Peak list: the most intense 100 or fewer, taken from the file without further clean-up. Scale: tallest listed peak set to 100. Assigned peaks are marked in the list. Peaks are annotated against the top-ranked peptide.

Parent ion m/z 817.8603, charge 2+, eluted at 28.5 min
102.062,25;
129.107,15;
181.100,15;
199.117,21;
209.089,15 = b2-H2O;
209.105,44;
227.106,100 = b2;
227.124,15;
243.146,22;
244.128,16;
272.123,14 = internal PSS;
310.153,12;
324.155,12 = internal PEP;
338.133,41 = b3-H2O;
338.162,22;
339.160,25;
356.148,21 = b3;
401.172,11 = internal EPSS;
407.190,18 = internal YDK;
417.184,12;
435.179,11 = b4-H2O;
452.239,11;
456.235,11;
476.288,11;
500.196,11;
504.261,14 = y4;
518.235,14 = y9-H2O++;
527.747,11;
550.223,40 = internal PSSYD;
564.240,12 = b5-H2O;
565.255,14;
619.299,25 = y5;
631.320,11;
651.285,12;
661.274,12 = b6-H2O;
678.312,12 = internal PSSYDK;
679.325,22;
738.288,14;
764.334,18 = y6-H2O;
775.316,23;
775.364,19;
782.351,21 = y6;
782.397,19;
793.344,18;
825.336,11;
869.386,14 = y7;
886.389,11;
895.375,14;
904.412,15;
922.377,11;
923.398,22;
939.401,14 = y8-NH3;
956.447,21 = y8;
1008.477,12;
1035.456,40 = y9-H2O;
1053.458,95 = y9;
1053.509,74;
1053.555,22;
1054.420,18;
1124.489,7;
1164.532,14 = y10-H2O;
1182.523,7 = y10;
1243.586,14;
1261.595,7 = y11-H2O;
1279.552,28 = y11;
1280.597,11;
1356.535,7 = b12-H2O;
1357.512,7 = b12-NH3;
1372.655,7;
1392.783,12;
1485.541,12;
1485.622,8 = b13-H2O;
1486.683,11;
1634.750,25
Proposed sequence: EPEPEPSSYDKDEL - very high
Modified residues: none
Elemental formula: C70H103N15O30
Monoisotopic mass: 1633.6995 Da
Mass error: +4.0 ppm
Share of listed intensity explained: 47%
Bonds covered: 9 of 13
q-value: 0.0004

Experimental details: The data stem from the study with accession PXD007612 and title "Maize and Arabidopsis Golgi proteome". Organisms in this study: Arabidopsis thaliana and Zea mays. Protease for the digest: trypsin. Data were collected on TripleTOF 5600.